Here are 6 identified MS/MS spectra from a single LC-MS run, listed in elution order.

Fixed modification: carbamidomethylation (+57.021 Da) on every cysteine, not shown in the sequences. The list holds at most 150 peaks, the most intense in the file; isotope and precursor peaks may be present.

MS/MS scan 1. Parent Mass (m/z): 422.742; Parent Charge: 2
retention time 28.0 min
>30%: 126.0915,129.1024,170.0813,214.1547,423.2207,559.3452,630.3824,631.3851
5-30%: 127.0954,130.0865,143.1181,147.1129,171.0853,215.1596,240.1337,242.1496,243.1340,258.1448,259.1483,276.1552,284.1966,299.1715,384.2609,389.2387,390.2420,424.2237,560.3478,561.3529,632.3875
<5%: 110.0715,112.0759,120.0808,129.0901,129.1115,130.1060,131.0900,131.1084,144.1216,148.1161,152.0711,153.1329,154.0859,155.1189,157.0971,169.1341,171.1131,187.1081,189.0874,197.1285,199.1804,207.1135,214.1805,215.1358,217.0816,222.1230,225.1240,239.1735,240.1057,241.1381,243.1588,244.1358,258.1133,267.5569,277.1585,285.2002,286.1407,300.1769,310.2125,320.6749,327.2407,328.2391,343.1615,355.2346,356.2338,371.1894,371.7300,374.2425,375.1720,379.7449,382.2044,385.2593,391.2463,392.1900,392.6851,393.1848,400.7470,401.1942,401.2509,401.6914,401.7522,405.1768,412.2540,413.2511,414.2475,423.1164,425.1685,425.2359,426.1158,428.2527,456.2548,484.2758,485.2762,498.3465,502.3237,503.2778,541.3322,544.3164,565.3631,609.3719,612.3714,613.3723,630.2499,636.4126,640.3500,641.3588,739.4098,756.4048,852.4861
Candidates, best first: {"K(+86.00)AGLLEK": "99%"}
Cleavages seen: 6 of 6
Precursor neutral mass: 843.469 Da
Stretches of unproven order: none
Fragment ions: 129.1024: y(1)-H2O, 130.0865: y(1)-NH3, 130.1060: y(1)-H2O isotope, 131.0900: y(1)-NH3 isotope, 147.1129: y(1), 148.1161: y(1) isotope, 187.1081: a(1), 242.1496: AGL internal, 258.1448: a(2), 259.1483: a(2) isotope, 276.1552: y(2), 277.1585: y(2) isotope, 284.1966: GLL internal, 285.2002: GLL internal isotope, 286.1407: b(2), 343.1615: b(3), 355.2346: AGLL internal, 389.2387: y(3), 390.2420: y(3) isotope, 391.2463: y(3) 2nd isotope, 502.3237: y(4), 541.3322: y(5)-H2O, 559.3452: y(5), 560.3478: y(5) isotope, 561.3529: y(5) 2nd isotope, 612.3714: y(6)-H2O, 613.3723: y(6)-H2O isotope, 630.3824: y(6), 631.3851: y(6) isotope, 632.3875: y(6) 2nd isotope

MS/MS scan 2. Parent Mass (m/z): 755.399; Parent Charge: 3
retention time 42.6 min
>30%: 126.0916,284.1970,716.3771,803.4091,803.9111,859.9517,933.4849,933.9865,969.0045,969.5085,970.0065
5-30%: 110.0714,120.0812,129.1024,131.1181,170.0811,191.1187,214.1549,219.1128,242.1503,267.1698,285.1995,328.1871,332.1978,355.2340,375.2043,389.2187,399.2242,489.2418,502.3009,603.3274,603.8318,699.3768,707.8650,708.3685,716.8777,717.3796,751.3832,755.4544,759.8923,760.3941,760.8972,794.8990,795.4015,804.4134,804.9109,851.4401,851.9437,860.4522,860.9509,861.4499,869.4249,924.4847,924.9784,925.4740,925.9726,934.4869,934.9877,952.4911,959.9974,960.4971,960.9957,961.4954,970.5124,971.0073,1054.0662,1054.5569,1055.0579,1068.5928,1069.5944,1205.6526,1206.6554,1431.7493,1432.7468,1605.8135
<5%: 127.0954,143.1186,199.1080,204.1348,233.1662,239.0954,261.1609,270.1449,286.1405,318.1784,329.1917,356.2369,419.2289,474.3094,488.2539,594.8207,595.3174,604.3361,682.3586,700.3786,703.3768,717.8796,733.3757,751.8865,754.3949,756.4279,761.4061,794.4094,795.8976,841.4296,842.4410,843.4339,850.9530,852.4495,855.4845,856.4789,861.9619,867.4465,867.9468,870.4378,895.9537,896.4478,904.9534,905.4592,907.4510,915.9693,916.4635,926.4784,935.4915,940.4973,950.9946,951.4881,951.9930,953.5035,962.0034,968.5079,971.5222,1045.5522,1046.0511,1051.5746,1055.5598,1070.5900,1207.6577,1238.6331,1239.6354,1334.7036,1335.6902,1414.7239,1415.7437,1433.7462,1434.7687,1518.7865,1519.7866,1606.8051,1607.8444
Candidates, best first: {"IK(+86.00)AFLSSPEHVNRPINGNGK": "99%"}
Cleavages seen: 14 of 19
Precursor neutral mass: 2263.175 Da
Stretches of unproven order: I1-K2, V11-N12, P14-I15, N16-G17, G19-K20
Fragment ions: 110.0714: imm H, 120.0812: imm F, 129.1024: y(1)-H2O, 191.1187: AF-CO internal, 204.1348: y(2), 219.1128: AF internal, 233.1662: FL-CO internal, 261.1609: FL internal, 286.1405: K(+86.00)A internal, 318.1784: y(3), 328.1871: b(2), 329.1917: b(2) isotope, 332.1978: AFL internal, 399.2242: b(3), 419.2289: AFLS internal, 489.2418: y(5), 594.8207: y(11)-NH3++, 595.3174: y(11)-NH3++ isotope, 603.3274: y(11)++, 603.8318: y(11)++ isotope, 604.3361: y(11)++ 2nd isotope, 682.3586: y(7)-NH3, 699.3768: y(7), 700.3786: y(7) isotope, 707.8650: y(13)-NH3++, 708.3685: y(13)-NH3++ isotope, 716.3771: y(13)++, 716.8777: y(13)++ isotope, 717.3796: y(13)++ 2nd isotope, 717.8796: y(13)++ 3rd isotope, 733.3757: PEHVNR internal, 751.3832: y(14)-NH3++, 751.8865: y(14)-NH3++ isotope, 759.8923: y(14)++, 760.3941: y(14)++ isotope, 760.8972: y(14)++ 2nd isotope, 794.4094: y(15)-H2O++, 794.8990: y(15)-NH3++, 795.4015: y(15)-NH3++ isotope, 795.8976: y(15)-NH3++ 2nd isotope, 803.4091: y(15)++, 803.9111: y(15)++ isotope, 804.4134: y(15)++ 2nd isotope, 804.9109: y(15)++ 3rd isotope, 850.9530: y(16)-H2O++, 851.4401: y(16)-NH3++, 851.9437: y(16)-NH3++ isotope, 852.4495: y(16)-NH3++ 2nd isotope, 855.4845: y(8), 859.9517: y(16)++, 860.4522: y(16)++ isotope, 860.9509: y(16)++ 2nd isotope, 861.4499: y(16)++ 3rd isotope, 924.4847: y(17)-H2O++, 924.9784: y(17)-NH3++, 925.4740: y(17)-NH3++ isotope, 925.9726: y(17)-NH3++ 2nd isotope, 926.4784: y(17)-NH3++ 3rd isotope, 933.4849: y(17)++, 933.9865: y(17)++ isotope, 934.4869: y(17)++ 2nd isotope, 934.9877: y(17)++ 3rd isotope, 952.4911: y(9)-NH3, 959.9974: y(18)-H2O++, 960.4971: y(18)-NH3++, 960.9957: y(18)-NH3++ isotope, 961.4954: y(18)-NH3++ 2nd isotope, 962.0034: y(18)-NH3++ 3rd isotope, 969.0045: y(18)++, 969.5085: y(18)++ isotope, 970.0065: y(18)++ 2nd isotope, 970.5124: y(18)++ 3rd isotope, 1051.5746: y(10)-NH3, 1068.5928: y(10), 1069.5944: y(10) isotope, 1070.5900: y(10) 2nd isotope, 1205.6526: y(11), 1206.6554: y(11) isotope, 1207.6577: y(11) 2nd isotope, 1334.7036: y(12), 1414.7239: y(13)-NH3, 1431.7493: y(13), 1432.7468: y(13) isotope, 1433.7462: y(13) 2nd isotope, 1518.7865: y(14), 1519.7866: y(14) isotope, 1605.8135: y(15), 1606.8051: y(15) isotope

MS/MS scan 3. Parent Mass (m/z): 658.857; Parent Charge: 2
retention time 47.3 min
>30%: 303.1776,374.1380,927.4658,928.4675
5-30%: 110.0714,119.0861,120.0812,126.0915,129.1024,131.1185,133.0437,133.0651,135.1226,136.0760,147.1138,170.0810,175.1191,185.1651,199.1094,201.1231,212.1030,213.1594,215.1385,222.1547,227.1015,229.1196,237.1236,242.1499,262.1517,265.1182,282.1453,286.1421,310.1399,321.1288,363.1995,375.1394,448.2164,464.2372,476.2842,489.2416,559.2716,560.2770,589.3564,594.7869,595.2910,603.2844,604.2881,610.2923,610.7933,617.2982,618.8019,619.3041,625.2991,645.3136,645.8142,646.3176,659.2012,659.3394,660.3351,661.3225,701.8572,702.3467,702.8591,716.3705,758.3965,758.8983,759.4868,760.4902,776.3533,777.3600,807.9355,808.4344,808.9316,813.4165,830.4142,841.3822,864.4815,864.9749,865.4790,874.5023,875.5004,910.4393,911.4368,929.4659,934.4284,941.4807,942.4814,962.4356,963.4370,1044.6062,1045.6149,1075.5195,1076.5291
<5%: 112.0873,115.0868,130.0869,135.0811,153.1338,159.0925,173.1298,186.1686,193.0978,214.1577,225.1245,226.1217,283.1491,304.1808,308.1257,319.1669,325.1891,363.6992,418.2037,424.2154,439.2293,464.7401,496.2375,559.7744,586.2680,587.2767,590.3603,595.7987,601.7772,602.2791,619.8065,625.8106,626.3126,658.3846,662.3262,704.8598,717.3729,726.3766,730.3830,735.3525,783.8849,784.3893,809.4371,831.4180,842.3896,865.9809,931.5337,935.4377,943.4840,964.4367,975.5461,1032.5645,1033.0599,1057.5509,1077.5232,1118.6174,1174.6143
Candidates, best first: {"VEK(+86.00)DGLILTSR": "90%"}
Cleavages seen: 6 of 10
Precursor neutral mass: 1315.699 Da
Stretches of unproven order: V1-E2, D4-I7
Fragment ions: 112.0873: imm R-NH3, 175.1191: y(1), 201.1231: a(2), 229.1196: b(2), 262.1517: y(2), 363.1995: y(3), 476.2842: y(4), 874.5023: y(8), 875.5004: y(8) isotope

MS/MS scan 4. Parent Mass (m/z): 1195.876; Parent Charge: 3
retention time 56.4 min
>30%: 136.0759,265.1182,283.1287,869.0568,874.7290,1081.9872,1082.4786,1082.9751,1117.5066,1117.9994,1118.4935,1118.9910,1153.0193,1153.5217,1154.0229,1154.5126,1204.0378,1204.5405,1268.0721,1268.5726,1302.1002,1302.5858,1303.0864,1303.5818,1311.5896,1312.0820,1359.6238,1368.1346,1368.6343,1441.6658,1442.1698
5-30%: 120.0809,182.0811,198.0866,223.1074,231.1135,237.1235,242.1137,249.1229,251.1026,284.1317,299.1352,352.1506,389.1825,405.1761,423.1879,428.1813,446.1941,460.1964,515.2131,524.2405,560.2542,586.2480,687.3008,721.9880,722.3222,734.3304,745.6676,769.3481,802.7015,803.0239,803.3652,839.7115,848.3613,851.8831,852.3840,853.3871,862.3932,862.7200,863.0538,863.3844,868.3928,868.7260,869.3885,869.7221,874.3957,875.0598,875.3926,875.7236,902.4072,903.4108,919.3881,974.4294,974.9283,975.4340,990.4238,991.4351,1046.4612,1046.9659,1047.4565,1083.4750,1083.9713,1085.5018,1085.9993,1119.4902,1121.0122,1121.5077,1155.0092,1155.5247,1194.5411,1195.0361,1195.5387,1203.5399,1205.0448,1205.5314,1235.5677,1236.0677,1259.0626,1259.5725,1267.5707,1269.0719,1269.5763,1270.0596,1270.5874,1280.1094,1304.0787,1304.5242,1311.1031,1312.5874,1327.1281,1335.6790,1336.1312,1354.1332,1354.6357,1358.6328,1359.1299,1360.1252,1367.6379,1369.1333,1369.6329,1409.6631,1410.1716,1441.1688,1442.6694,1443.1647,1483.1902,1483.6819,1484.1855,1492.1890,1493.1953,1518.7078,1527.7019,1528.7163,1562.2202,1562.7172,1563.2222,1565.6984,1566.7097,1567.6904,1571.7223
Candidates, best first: {"RAM(+15.99)ANCQAAQGQYVHTGSSGAAATQSLFTASYTY": "99%"}
Cleavages seen: 20 of 33
Precursor neutral mass: 3584.606 Da
Stretches of unproven order: R1-N5, C6-Q7, Q10-V14, G17-S18, S19-G20, T29-S31
Fragment ions: 120.0809: imm F, 136.0759: imm Y, 182.0811: y(1), 223.1074: SY-CO internal, 231.1135: FT-H2O internal, 249.1229: FT internal, 251.1026: SY internal, 265.1182: y(2)-H2O, 283.1287: y(2), 284.1317: y(2) isotope, 352.1506: SYT internal, 423.1879: TASY internal, 428.1813: y(3)-H2O, 446.1941: y(3), 460.1964: b(8)++, 515.2131: y(4)-H2O, 560.2542: b(5), 586.2480: y(5)-H2O, 687.3008: y(6)-H2O, 848.3613: b(7), 851.8831: b(15)++, 852.3840: y(7), 853.3871: y(7) isotope, 902.4072: b(16)++, 919.3881: b(8), 974.4294: b(18)++, 974.9283: b(18)++ isotope, 975.4340: b(18)++ 2nd isotope, 990.4238: b(9), 991.4351: b(9) isotope, 1046.4612: b(20)++, 1046.9659: b(20)++ isotope, 1081.9872: b(21)++, 1117.5066: b(22)++, 1117.9994: b(22)++ isotope, 1118.4935: b(22)++ 2nd isotope, 1118.9910: b(22)++ 3rd isotope, 1153.0193: b(23)++, 1153.5217: b(23)++ isotope, 1154.0229: b(23)++ 2nd isotope, 1203.5399: b(24)++, 1204.0378: b(24)++ isotope, 1204.5405: b(24)++ 2nd isotope, 1205.0448: b(24)++ 3rd isotope, 1259.0626: b(25)-NH3++, 1259.5725: b(25)-NH3++ isotope, 1267.5707: b(25)++, 1268.0721: b(25)++ isotope, 1268.5726: b(25)++ 2nd isotope, 1269.0719: b(25)++ 3rd isotope, 1302.1002: b(26)-H2O++, 1302.5858: b(26)-NH3++, 1303.0864: b(26)-NH3++ isotope, 1303.5818: b(26)-NH3++ 2nd isotope, 1304.0787: b(26)-NH3++ 3rd isotope, 1311.1031: b(26)++, 1358.6328: b(27)-H2O++, 1359.1299: b(27)-H2O++ isotope, 1359.6238: b(27)-H2O++ 2nd isotope, 1360.1252: b(27)-H2O++ 3rd isotope, 1367.6379: b(27)++, 1368.1346: b(27)++ isotope, 1368.6343: b(27)++ 2nd isotope, 1369.1333: b(27)++ 3rd isotope, 1441.1688: b(28)++, 1441.6658: b(28)++ isotope, 1442.1698: b(28)++ 2nd isotope, 1442.6694: b(28)++ 3rd isotope, 1483.1902: b(29)-NH3++, 1483.6819: b(29)-NH3++ isotope, 1484.1855: b(29)-NH3++ 2nd isotope, 1518.7078: b(30)-NH3++, 1562.2202: b(31)-NH3++, 1562.7172: b(31)-NH3++ isotope, 1563.2222: b(31)-NH3++ 2nd isotope, 1565.6984: b(14), 1566.7097: b(14) isotope

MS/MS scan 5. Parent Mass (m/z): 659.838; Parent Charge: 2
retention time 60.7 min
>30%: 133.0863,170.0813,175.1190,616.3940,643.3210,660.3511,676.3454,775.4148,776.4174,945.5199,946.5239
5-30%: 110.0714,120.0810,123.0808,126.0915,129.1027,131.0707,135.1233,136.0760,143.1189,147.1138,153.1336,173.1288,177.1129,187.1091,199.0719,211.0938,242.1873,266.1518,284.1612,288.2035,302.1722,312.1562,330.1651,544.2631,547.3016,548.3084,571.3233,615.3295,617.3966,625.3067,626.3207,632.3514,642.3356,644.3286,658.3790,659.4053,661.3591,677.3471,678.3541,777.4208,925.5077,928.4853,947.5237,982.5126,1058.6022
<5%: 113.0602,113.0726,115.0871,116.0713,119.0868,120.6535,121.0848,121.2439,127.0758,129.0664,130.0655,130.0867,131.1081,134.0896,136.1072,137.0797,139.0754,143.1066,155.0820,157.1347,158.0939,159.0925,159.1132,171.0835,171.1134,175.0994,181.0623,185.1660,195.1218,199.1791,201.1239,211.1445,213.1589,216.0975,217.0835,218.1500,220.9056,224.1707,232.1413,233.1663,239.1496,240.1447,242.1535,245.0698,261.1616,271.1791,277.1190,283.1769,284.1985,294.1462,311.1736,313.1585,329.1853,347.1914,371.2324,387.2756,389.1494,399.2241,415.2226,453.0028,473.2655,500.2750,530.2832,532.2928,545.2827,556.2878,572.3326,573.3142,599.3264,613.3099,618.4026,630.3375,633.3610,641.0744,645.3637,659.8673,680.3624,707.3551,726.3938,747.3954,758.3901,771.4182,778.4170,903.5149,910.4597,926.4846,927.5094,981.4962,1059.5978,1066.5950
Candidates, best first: {"(+42.01)-SSIK(+86.00)VECVLR": "99%"}
Cleavages seen: 8 of 9
Precursor neutral mass: 1317.661 Da
Stretches of unproven order: S1-S2
Fragment ions: 158.0939: y(1)-NH3, 175.1190: y(1), 199.0719: b(2)-H2O, 217.0835: b(2), 271.1791: y(2)-NH3, 288.2035: y(2), 302.1722: a(3), 312.1562: b(3)-H2O, 313.1585: b(3)-H2O isotope, 330.1651: b(3), 387.2756: y(3), 389.1494: VEC internal, 415.2226: SIK(+86.00) internal, 530.2832: y(4)-NH3, 544.2631: b(4), 547.3016: y(4), 548.3084: y(4) isotope, 676.3454: y(5), 677.3471: y(5) isotope, 678.3541: y(5) 2nd isotope, 758.3901: y(6)-NH3, 775.4148: y(6), 776.4174: y(6) isotope, 777.4208: y(6) 2nd isotope, 778.4170: y(6) 3rd isotope

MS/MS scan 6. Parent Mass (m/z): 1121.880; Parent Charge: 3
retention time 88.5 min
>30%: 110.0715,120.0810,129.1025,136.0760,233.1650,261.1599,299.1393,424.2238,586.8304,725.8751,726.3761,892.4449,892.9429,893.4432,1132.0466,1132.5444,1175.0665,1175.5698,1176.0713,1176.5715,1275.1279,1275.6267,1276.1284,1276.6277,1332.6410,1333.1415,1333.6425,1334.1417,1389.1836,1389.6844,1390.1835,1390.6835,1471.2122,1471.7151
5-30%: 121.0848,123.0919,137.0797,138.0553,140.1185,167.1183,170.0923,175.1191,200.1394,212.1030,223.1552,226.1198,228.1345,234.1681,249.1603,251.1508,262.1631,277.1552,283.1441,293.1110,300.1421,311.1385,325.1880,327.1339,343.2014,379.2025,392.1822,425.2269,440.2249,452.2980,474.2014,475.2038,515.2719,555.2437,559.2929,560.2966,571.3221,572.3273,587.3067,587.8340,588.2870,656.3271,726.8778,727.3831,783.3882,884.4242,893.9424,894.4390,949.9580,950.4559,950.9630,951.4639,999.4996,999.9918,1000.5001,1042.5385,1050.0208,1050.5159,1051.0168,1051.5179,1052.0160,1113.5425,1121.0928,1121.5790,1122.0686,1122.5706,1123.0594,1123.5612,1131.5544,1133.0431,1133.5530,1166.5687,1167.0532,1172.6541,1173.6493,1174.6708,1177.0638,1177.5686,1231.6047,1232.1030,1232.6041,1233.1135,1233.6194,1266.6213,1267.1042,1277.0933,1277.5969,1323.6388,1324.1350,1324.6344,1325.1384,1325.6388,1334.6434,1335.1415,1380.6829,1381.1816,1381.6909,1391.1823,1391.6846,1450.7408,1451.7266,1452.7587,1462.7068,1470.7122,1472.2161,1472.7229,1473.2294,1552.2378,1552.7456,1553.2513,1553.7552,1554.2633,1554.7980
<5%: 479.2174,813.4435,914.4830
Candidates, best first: {"IFYYIDSLSYTVDAFDYDLQTGQISNRR": "99%"}
Cleavages seen: 16 of 27
Precursor neutral mass: 3362.618 Da
Stretches of unproven order: I1-F2, A14-F15, Y17-D18, L19-R27
Fragment ions: 120.0810: imm F, 121.0848: imm F isotope, 136.0760: imm Y, 137.0797: imm Y isotope, 175.1191: y(1), 233.1650: a(2), 234.1681: a(2) isotope, 249.1603: YI-CO internal, 261.1599: b(2), 262.1631: b(2) isotope, 277.1552: YI internal, 283.1441: FY-CO internal, 299.1393: YY-CO internal, 300.1421: YY-CO internal isotope, 311.1385: FY internal, 325.1880: LQT-H2O internal, 327.1339: YY internal, 343.2014: LQT internal, 392.1822: YID internal, 424.2238: b(3), 425.2269: b(3) isotope, 474.2014: FYY internal, 475.2038: FYY internal isotope, 479.2174: YIDS internal, 515.2719: y(4)-NH3, 555.2437: YYID internal, 586.8304: y(10)++, 725.8751: y(12)++, 726.3761: y(12)++ isotope, 726.8778: y(12)++ 2nd isotope, 727.3831: y(12)++ 3rd isotope, 783.3882: y(13)++, 813.4435: y(7)-NH3, 884.4242: b(7)-H2O, 892.4449: y(15)++, 892.9429: y(15)++ isotope, 893.4432: y(15)++ 2nd isotope, 893.9424: y(15)++ 3rd isotope, 914.4830: y(8)-NH3, 949.9580: y(16)++, 950.4559: y(16)++ isotope, 950.9630: y(16)++ 2nd isotope, 951.4639: y(16)++ 3rd isotope, 999.4996: y(17)++, 1042.5385: y(9)-NH3, 1050.0208: y(18)++, 1050.5159: y(18)++ isotope, 1051.0168: y(18)++ 2nd isotope, 1051.5179: y(18)++ 3rd isotope, 1131.5544: y(19)++, 1132.0466: y(19)++ isotope, 1132.5444: y(19)++ 2nd isotope, 1133.0431: y(19)++ 3rd isotope, 1166.5687: y(20)-NH3++, 1172.6541: y(10), 1173.6493: y(10) isotope, 1175.0665: y(20)++, 1175.5698: y(20)++ isotope, 1176.0713: y(20)++ 2nd isotope, 1176.5715: y(20)++ 3rd isotope, 1231.6047: y(21)++, 1232.1030: y(21)++ isotope, 1232.6041: y(21)++ 2nd isotope, 1233.1135: y(21)++ 3rd isotope, 1266.6213: y(22)-NH3++, 1275.1279: y(22)++, 1275.6267: y(22)++ isotope, 1276.1284: y(22)++ 2nd isotope, 1276.6277: y(22)++ 3rd isotope, 1323.6388: y(23)-H2O++, 1324.1350: y(23)-H2O++ isotope, 1324.6344: y(23)-H2O++ 2nd isotope, 1325.1384: y(23)-H2O++ 3rd isotope, 1332.6410: y(23)++, 1333.1415: y(23)++ isotope, 1333.6425: y(23)++ 2nd isotope, 1334.1417: y(23)++ 3rd isotope, 1389.1836: y(24)++, 1389.6844: y(24)++ isotope, 1390.1835: y(24)++ 2nd isotope, 1390.6835: y(24)++ 3rd isotope, 1450.7408: y(12), 1470.7122: y(25)++, 1471.2122: y(25)++ isotope, 1471.7151: y(25)++ 2nd isotope, 1472.2161: y(25)++ 3rd isotope, 1552.2378: y(26)++, 1552.7456: y(26)++ isotope, 1553.2513: y(26)++ 2nd isotope, 1553.7552: y(26)++ 3rd isotope

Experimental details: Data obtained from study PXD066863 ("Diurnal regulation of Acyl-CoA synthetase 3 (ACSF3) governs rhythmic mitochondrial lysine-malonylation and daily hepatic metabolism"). Taxon: Mus musculus. Experimental condition: material: liver; genotype: Acsf3 knockdown (sh-Acsf3); time: 21 hour; extract: anti-malonyl-lysine antibody enrichment; spike-in: heavy SILAC liver reference mix. Proteolysis was carried out with trypsin. Spectra were acquired by HCD fragmentation; the instrument was Orbitrap Exploris 480.